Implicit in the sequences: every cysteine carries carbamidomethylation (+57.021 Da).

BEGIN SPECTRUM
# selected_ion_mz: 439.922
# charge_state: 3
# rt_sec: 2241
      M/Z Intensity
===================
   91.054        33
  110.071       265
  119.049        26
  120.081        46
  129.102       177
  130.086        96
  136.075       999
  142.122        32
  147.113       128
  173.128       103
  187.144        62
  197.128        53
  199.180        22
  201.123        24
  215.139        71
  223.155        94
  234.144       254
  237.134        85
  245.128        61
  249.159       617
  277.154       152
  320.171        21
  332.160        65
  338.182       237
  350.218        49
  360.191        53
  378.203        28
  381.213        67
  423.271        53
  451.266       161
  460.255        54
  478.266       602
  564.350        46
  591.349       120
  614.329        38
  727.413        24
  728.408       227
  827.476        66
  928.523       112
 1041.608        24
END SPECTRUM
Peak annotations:
m/z 147.113: y1
m/z 234.144: y2
m/z 381.213: y3
m/z 478.266: y4
m/z 591.349: y5
m/z 728.408: y6
m/z 827.476: y7
m/z 928.523: y8
m/z 1041.608: y9
m/z 277.154: b2
m/z 727.413: b6
m/z 129.102: y1-H2O
m/z 130.086: y1-NH3
m/z 460.255: y4-H2O
m/z 249.159: a2
m/z 173.128: internal TV-CO
m/z 187.144: internal IT-CO
m/z 197.128: internal IT-H2O
m/z 201.123: internal TV
m/z 215.139: internal IT
m/z 237.134: internal VH
m/z 245.128: internal PF
m/z 320.171: internal TVH-H2O
m/z 332.160: internal PFS
m/z 338.182: internal TVH
m/z 350.218: internal VHI
m/z 360.191: internal YIT-H2O
m/z 378.203: internal YIT
m/z 451.266: internal ITVH
m/z 110.071: immonium H
m/z 120.081: immonium F
m/z 136.075: immonium Y
Matches:
* IYITVHIPFSK - very high
Formula: C65H100N14O15
Explained intensity: 94%
Cleavages seen: 9 of 10
Protein's organism: Plasmodium falciparum
Precursor neutral mass: 1316.744 Da

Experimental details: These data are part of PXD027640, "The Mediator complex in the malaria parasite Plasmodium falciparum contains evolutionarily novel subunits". The sample under study is from Plasmodium falciparum 3D7. Sample conditions: strain: 3D7; genotype: PfMed31 HA-tagged; treatment: bait: PfMed31-HA. Peptides were produced with trypsin as the protease. These spectra were measured on Q Exactive.